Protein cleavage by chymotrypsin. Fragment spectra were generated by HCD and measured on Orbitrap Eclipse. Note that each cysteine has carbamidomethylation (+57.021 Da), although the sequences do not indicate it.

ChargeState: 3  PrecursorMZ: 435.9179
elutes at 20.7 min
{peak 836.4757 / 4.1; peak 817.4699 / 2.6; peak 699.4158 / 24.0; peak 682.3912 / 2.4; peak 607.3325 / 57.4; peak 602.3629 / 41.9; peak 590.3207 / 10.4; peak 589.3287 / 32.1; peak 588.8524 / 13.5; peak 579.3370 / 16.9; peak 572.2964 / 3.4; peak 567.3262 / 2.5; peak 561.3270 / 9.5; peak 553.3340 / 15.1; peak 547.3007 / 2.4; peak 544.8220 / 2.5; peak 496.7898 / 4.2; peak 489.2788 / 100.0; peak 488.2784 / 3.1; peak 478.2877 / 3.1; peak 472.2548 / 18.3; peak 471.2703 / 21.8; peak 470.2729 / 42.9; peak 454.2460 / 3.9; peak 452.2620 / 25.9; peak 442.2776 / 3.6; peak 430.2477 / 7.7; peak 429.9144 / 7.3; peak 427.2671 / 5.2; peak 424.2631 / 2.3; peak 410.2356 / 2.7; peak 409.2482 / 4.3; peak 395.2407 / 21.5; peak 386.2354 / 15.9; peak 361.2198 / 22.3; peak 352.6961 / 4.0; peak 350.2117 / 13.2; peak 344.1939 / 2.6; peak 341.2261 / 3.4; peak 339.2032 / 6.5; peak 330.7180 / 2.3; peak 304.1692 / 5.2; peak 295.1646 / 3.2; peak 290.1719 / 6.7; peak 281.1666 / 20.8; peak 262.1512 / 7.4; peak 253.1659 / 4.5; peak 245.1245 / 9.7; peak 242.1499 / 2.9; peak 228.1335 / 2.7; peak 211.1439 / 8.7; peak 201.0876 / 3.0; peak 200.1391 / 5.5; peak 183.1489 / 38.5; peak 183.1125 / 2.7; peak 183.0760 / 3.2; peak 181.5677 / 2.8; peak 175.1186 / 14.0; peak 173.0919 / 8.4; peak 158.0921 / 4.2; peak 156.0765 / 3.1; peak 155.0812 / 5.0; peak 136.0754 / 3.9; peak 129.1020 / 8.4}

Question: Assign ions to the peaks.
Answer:
158.09,y1-17
173.09,a2
175.12,y1
183.08,b2-18
183.15,PI-28 internal
200.14,QV-28 internal
201.09,b2
211.14,PI internal
228.13,QV internal
242.15,IQ internal
245.12,y2-17
262.15,y2
295.16,b5-18(2+)
304.17,b5(2+)
339.20,PIQ internal
344.19,y3-17
350.21,y6(2+)
352.70,b6(2+)
361.22,y3
429.91,p-18(3+)
430.25,p-17(3+)
442.28,a4
452.26,b4-18
470.27,b4
471.27,y4-18
472.25,y4-17
478.29,ALRH internal
488.28,y8-17(2+)
489.28,y4
496.79,y8(2+)
544.82,y9-17(2+)
553.33,y9(2+)
579.34,a5
588.85,y10(2+)
602.36,y5
607.33,b5
682.39,y6-17
699.42,y6
817.47,b7
836.48,y7

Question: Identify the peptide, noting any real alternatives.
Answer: EALRHPIQVSR - firm, 99%

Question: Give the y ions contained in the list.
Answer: y1, y2, y3, y4, y5, y6, y7, y8, y9 and y10.

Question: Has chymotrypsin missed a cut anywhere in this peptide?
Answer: Cleavage did not occur after L3; the total is 1.

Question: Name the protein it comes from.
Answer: ATPase family AAA domain-containing protein 3A (ATAD3A, Q9NVI7), residues 295 to 305 (other genes whose proteins hold it: 1).